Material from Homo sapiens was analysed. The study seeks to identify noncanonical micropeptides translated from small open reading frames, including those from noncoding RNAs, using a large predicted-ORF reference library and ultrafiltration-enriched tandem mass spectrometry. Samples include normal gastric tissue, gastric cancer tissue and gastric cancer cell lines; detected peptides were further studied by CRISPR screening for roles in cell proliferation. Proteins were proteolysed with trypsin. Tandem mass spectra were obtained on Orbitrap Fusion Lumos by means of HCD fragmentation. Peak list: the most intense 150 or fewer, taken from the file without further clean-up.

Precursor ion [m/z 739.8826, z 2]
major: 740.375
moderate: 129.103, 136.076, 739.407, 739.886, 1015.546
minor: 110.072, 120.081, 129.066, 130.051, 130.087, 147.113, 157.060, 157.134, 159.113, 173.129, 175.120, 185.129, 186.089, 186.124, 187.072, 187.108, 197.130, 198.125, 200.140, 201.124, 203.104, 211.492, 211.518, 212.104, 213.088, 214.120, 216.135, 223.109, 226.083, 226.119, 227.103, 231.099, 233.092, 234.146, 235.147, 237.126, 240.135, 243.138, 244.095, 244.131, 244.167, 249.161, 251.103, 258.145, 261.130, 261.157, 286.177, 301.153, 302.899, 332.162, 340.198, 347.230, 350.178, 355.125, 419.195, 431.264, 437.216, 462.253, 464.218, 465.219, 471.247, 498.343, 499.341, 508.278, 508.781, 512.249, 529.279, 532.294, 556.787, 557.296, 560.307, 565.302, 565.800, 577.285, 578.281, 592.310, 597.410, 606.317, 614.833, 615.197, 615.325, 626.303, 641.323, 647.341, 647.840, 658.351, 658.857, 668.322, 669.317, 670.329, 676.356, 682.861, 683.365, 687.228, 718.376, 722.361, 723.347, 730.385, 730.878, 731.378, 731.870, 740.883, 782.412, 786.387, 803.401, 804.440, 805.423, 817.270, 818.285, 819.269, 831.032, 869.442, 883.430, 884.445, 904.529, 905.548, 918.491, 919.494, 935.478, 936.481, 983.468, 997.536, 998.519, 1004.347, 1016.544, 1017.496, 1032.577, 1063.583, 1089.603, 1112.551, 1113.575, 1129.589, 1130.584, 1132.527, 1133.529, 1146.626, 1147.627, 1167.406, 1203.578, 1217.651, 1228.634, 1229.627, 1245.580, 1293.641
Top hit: YSVNPNKVDDLSK
Match confidence: very strong, 99%
Elemental formula: C64H103N17O23
Monoisotopic mass: 1477.7413 Da
Mass error: +6.3 ppm
Intensity explained: 38%
Cleavages seen: 12 of 12
Protein match: Gastrokine-1 (GKN1, Q9NS71)
Location: 121-133
Species: Homo sapiens
Specificity: one end was not made by the enzyme
Order not fixed by the main ion series: none
Peak annotations: 129.103 y1-18; 130.087 y1-17; 136.076 imm Y; 147.113 y1; 159.113 SV-28 internal; 173.129 LS-28 internal; 186.124 VN-28 internal; 187.108 SV internal; 201.124 LS internal; 212.104 NP internal; 214.120 VN internal; 216.135 y2-18; 223.109 a2; 233.092 b2-18; 234.146 y2; 235.147 y2+i; 251.103 b2; 301.153 SVN internal; 332.162 b3-18; 340.198 PNK internal; 347.230 y3; 350.178 b3; 462.253 y4; 464.218 b4; 465.219 b4+i; 508.278 y9^2; 508.781 y9^2+i; 556.787 y10-17^2; 565.302 y10^2; 565.800 y10^2+i; 577.285 y5; 606.317 y11-17^2; 614.833 y11^2; 658.351 y12^2; 658.857 y12^2+i; 676.356 y6; 730.878 parent-18^2; 731.378 parent-17^2; 786.387 b7-17; 803.401 b7; 804.440 y7; 918.491 y8; 919.494 y8+i; 997.536 y9-18; 998.519 y9-17; 1015.546 y9; 1016.544 y9+i; 1017.496 b9; 1112.551 y10-17; 1129.589 y10; 1130.584 y10+i; 1132.527 b10; 1133.529 b10+i